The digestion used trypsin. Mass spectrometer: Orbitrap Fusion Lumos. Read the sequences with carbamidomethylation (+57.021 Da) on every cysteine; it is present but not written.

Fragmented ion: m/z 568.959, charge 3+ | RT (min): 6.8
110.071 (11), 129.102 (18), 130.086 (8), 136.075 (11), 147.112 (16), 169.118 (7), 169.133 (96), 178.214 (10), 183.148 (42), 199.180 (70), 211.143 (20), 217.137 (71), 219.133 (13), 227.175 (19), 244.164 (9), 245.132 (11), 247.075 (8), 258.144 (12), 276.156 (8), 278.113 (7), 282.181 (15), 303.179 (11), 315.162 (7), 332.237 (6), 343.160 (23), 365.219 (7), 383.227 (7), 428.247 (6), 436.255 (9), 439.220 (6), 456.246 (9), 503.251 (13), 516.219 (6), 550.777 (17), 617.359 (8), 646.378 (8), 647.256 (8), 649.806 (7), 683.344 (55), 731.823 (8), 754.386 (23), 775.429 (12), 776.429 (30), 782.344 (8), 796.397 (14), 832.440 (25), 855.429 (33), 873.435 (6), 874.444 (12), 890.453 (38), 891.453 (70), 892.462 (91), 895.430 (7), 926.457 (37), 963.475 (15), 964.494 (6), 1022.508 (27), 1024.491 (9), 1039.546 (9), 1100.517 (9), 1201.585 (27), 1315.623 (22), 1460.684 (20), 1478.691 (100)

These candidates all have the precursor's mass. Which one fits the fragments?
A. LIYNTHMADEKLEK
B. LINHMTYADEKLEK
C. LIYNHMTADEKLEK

The answer is LIYNTHMADEKLEK, option A. Matched b and y ion counts: 12 for A, 8 for B and 10 for C.

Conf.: high
Fragment annotation: 147.112 (y1), 276.156 (y2), 646.378 (y5), 832.440 (y7), 963.475 (y8), 550.777 (y9(2+)), 1201.585 (y10), 1315.623 (y11), 1478.691 (y12), 796.397 (y13(2+)), 227.175 (b2), 873.435 (b7), 129.102 (y1-H2O), 130.086 (y1-NH3), 258.144 (y2-H2O), 1460.684 (y12-H2O), 855.429 (b7-H2O), 926.457 (b8-H2O), 649.806 (b11-H2O(2+)), 199.180 (a2), 516.219 (int(YNTH)), 110.071 (imm. H), 136.075 (imm. Y)